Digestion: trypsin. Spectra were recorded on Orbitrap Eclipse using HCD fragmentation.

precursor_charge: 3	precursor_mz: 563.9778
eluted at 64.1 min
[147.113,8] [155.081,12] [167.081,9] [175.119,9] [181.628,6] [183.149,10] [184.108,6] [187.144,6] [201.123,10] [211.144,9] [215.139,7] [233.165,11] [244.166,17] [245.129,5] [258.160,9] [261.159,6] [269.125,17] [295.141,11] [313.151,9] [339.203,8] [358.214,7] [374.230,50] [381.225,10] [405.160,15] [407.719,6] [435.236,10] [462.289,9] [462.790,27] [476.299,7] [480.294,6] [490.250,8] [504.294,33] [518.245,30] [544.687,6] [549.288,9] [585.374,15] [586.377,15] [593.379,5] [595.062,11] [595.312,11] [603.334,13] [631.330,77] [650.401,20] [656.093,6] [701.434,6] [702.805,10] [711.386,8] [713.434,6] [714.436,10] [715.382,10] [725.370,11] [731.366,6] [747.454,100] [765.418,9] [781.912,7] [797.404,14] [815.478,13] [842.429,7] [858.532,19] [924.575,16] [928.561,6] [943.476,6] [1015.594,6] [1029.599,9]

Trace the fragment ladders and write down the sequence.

From precursor m/z 563.9778 and charge 3+, the neutral mass comes to 1688.912 Da.

y ions, from the C-terminus, starting at water plus a proton (19.018):
y1 147.113: +128.095 = K
y2 244.166: +97.053 = P
y3 381.225: +137.059 = H
y4 480.294: +99.069 = V
y5 593.379: +113.085 = L/I
y6 650.401: +57.022 = G
y7 747.454: +97.053 = P
Going from the last y ion to the whole peptide (MH+): 942.46 = an unresolved gap

b series (read from the N-terminus; start 1.007, a proton):
b? 405.160: +404.153 = an unresolved gap
b? 518.245: +113.085 = L/I
b? 631.330: +113.085 = L/I
b? 943.476: +312.146 = an unresolved gap

Partial sequence: {404.153}LL{312.146}PGLVHPK. I and L are not distinguished.

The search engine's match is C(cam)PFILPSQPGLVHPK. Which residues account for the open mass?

404.153 Da is C(cam)PF, whose residues add up to 404.152.
312.146 Da is PSQ, whose residues add up to 312.143.
The peptide's calculated mass is 1688.907 Da.

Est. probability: 0.99
Identified fragments:
147.11,y(1) +K
244.17,y(2) +P
381.23,y(3) +H
480.29,y(4) +V
593.38,y(5) +L
650.40,y(6) +G
747.45,y(7) +P
374.23,y(7)++
405.16,b(3) +C(cam)PF
518.25,b(4) +I
631.33,b(5) +L
943.48,b(8) +PSQ
797.40,b(7)-H2O
490.25,a(4)
603.33,a(5)
155.08,internal PG
183.15,internal LP-CO
211.14,internal LP
233.17,internal FI-CO
245.13,internal PF
261.16,internal FI
295.14,internal PSQ-H2O
313.15,internal PSQ
358.21,internal PFI
504.29,internal PGLVH